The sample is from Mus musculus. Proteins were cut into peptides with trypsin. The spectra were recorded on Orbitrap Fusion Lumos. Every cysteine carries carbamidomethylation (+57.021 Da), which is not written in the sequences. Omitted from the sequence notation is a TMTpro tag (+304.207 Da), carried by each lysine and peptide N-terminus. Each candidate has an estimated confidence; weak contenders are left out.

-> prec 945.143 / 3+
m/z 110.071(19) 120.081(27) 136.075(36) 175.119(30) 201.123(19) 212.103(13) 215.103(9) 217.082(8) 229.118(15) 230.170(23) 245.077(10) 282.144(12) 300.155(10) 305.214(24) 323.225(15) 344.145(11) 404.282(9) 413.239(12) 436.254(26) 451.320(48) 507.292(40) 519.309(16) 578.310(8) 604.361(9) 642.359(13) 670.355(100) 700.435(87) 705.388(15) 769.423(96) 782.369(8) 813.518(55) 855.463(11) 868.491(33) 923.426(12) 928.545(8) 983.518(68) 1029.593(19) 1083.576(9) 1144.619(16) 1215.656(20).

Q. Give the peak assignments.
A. 175.119: y1 +R; 700.435: y6; 813.518: y7 +I; 928.545: y8 +D; 1029.593: y9 +T; 1144.619: y10 +D; 1215.656: y11 +A; 436.254: b1 +M; 507.292: b2 +A; 670.355: b3 +Y; 769.423: b4 +V; 868.491: b5 +V; 983.518: b6 +D; 642.359: a3; 201.123: int DL-CO; 215.103: int VD; 217.082: int DT; 229.118: int DL; 245.077: int DE; 282.144: int PTT-H2O; 300.155: int PTT; 344.145: int DLD; 413.239: int IPTT; 136.075: imm(Y); 305.214: cleaved tag

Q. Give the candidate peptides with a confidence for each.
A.
* MAYVVDLDDEYADTDIPTTLIR (secure)

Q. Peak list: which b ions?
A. b1, b2, b3, b4, b5 and b6.

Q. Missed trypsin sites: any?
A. None were missed.